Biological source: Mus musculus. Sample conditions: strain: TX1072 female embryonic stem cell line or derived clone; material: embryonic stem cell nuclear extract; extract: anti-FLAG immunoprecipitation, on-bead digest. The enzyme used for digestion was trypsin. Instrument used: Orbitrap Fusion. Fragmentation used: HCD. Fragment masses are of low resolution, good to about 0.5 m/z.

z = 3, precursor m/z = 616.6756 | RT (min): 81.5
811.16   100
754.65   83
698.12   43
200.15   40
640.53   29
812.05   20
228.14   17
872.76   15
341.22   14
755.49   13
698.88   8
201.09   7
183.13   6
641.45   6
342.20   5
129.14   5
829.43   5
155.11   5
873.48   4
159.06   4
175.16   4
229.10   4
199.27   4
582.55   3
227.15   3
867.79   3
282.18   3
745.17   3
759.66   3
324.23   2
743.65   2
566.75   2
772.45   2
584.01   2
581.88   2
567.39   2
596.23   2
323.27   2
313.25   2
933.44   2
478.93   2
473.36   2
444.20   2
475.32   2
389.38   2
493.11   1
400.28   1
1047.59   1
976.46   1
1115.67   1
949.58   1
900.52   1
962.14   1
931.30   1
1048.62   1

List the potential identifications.
NLLIDFFRGPTVSNVR (secure)

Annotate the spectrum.
175.16 y1, 772.45 y7, 829.43 y8, 566.75 y10^2, 640.53 y11^2, 698.12 y12^2, 754.65 y13^2, 811.16 y14^2, 867.79 y15^2, 228.14 b2, 341.22 b3, 324.23 b3-NH3, 200.15 a2

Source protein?
Ribosome production factor 2 homolog (Rpf2, Q9JJ80), residues 161 to 176.

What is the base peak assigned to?
The annotation at m/z 811.16 is y14^2, which stands for the last 14 residues (LIDFFRGPTVSNVR), charge 2+.